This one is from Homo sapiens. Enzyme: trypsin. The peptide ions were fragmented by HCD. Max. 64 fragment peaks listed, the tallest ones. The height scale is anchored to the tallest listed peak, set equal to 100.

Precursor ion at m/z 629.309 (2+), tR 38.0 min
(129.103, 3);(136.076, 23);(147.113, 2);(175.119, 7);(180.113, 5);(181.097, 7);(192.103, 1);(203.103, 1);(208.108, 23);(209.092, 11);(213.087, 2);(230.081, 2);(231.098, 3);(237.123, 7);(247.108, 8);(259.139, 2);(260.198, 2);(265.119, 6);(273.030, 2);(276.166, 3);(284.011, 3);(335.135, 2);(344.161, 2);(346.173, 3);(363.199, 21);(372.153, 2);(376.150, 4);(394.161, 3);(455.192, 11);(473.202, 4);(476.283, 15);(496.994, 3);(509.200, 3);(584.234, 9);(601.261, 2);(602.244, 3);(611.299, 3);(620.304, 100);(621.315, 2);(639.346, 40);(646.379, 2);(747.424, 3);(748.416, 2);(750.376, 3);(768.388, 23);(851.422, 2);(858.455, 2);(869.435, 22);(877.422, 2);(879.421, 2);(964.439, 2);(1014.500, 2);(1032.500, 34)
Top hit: QPYTEYISTR [near certain]
Modified residues: none
Calculated mass: 1256.6037 Da
Matched intensity: 83%
Precursor neutral mass: 1256.603 Da
Fragment annotation: 136.076: imm Y, 175.119: y1, 203.103: internal-TE-CO, 208.108: b2-H2O, 209.092: b2-NH3, 213.087: internal-TE-H2O, 231.098: internal-TE, 237.123: internal-YT-CO, 247.108: internal-YT-H2O, 259.139: y2-NH3, 265.119: internal-YT, 276.166: y2, 346.173: y3-NH3, 363.199: y3, 372.153: b3-NH3, 376.150: internal-YTE-H2O, 394.161: internal-YTE, 473.202: b4-NH3, 476.283: y4, 601.261: b5-H2O, 602.244: b5-NH3, 620.304: precursor-H2O++, 639.346: y5, 750.376: y6-H2O, 768.388: y6, 851.422: y7-H2O, 869.435: y7, 964.439: b8-H2O, 1032.500: y8